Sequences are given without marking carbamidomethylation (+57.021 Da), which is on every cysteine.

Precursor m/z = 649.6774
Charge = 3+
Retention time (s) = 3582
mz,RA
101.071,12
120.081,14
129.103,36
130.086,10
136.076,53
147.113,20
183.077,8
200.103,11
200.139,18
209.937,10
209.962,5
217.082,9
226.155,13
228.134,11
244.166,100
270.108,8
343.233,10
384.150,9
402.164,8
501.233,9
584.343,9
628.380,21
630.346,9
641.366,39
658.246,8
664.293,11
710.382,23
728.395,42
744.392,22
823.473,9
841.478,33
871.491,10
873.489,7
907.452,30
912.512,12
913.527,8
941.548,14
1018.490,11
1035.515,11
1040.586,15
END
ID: KNLLDGSIAQYNDTAVPK (50%) / KNLLDGSLAQYNDTAVPK (50%)
The I/L forms fit the peaks equally well.
Neutral mass: 1946.010 Da
Assignments for the first candidate: 147.113 y1+; 244.166 y2+; 343.233 y3+; 630.346 y6+; 744.392 y7+; 907.452 y8+; 1035.515 y9+; 584.343 b5+; 641.366 b6+; 728.395 b7+; 841.478 b8+; 912.512 b9+; 1040.586 b10+; 129.103 y1-H2O+; 130.086 y1-NH3+; 1018.490 y9-NH3+; 226.155 b4-H2O++; 710.382 b7-H2O+; 823.473 b8-H2O+; 200.103 internal AQ; 200.139 internal NL-CO; 217.082 internal DT; 228.134 internal NL; 402.164 internal NDTA; 101.071 immonium Q; 136.076 immonium Y

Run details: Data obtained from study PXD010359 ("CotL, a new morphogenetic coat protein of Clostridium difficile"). The sample is from Clostridioides difficile 630. Sample details: strain: 630; material: spores; extract: total spore proteins, urea 8 M. Proteolysis was carried out with trypsin. MS2 spectra: HCD, acquired on Q Exactive HF.